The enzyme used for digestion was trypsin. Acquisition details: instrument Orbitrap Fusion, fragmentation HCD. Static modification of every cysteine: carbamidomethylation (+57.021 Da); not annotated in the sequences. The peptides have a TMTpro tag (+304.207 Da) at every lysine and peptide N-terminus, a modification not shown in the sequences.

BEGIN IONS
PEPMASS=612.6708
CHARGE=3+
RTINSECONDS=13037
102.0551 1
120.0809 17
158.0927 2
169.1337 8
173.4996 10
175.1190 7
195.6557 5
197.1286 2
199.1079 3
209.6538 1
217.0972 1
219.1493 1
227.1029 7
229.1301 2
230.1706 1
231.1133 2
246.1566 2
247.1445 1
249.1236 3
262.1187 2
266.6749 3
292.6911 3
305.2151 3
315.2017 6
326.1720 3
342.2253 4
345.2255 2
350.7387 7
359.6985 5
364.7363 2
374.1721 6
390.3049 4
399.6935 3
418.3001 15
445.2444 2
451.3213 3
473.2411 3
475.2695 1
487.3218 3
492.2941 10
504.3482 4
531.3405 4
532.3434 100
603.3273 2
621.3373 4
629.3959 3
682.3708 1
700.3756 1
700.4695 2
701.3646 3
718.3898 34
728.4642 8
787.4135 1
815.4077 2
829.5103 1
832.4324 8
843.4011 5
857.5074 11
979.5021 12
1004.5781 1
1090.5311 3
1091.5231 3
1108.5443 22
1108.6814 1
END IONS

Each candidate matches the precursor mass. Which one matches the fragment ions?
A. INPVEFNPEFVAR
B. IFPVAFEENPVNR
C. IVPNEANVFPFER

A.

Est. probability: 0.99
Assignments: immonium E (102.0551); immonium F (120.0809); y1-NH3 (158.0927); internal PV-CO (169.1337); y1 (175.1190); internal PV (197.1286); internal PE-CO (199.1079); internal FV-CO (219.1493); internal PE (227.1029); y2-NH3 (229.1301); y2 (246.1566); internal FV (247.1445); internal FN (262.1187); cleaved tag (305.2151); internal PVE (326.1720); y3 (345.2255); y6^2+ (359.6985); internal PEF (374.1721); a1 (390.3049); b1 (418.3001); internal PVEF (473.2411); y4-NH3 (475.2695); y4 (492.2941); a2 (504.3482); b2 (532.3434); y5-H2O (603.3273); y5 (621.3373); b3 (629.3959); y6-H2O (700.3756); a4 (700.4695); y6-NH3 (701.3646); y6 (718.3898); b4 (728.4642); y7-NH3 (815.4077); a5 (829.5103); y7 (832.4324); b5 (857.5074); y8 (979.5021); b6 (1004.5781); y9-H2O (1090.5311); y9-NH3 (1091.5231); y9 (1108.5443)